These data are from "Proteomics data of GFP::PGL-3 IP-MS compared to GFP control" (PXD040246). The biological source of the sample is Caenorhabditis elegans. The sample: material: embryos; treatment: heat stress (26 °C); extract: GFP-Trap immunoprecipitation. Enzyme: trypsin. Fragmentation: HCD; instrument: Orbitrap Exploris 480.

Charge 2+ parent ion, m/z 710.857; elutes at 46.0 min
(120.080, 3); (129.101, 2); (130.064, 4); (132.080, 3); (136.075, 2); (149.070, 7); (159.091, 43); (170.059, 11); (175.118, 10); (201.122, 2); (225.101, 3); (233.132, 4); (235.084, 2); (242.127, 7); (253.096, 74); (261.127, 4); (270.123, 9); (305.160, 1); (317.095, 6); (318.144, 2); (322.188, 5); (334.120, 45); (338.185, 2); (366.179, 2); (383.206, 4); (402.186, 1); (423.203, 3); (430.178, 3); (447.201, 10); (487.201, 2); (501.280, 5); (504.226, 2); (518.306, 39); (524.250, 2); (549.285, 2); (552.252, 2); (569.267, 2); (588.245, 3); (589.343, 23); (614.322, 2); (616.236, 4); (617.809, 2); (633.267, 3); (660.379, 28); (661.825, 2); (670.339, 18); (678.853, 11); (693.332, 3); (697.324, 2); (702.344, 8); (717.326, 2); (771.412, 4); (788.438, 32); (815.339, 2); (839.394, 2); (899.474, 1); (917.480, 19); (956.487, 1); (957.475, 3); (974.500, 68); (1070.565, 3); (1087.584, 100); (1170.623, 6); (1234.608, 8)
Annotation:
m/z 175.12: y1
m/z 322.19: y2
m/z 518.31: y4
m/z 589.34: y5
m/z 660.38: y6
m/z 788.44: y7
m/z 917.48: y8
m/z 974.50: y9
m/z 1087.58: y10
m/z 1234.61: y11
m/z 617.81: y11++
m/z 334.12: b2
m/z 447.20: b3
m/z 504.23: b4
m/z 633.27: b5
m/z 305.16: y2-NH3
m/z 501.28: y4-NH3
m/z 771.41: y7-NH3
m/z 899.47: y8-H2O
m/z 956.49: y9-H2O
m/z 957.48: y9-NH3
m/z 1070.57: y10-NH3
m/z 1170.62: y11-CH4SO
m/z 270.12: b2-CH4SO
m/z 383.21: b3-CH4SO
m/z 569.27: b5-CH4SO
m/z 697.32: b6-CH4SO
m/z 815.34: b7-NH3
m/z 678.85: precursor-CH4SO++
m/z 702.34: precursor-NH3++
m/z 233.13: int M[+15.9949]L-CO
m/z 261.13: int M[+15.9949]L
m/z 318.14: int M[+15.9949]LG
m/z 120.08: Imm-F
m/z 159.09: Imm-W
Interpretation: WM[+15.9949]LGEQAAPVFR
Probability: 0.99
Close rivals: none close
PTMs: oxidation on M2
Calculated monoisotopic mass: 1419.6969 Da
Explained intensity: 75%
Backbone bonds with an ion: 10 of 11
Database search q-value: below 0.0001
Protein: Coronin-7 (pod-1, K8ESK9)
Measured neutral mass: 1419.699 Da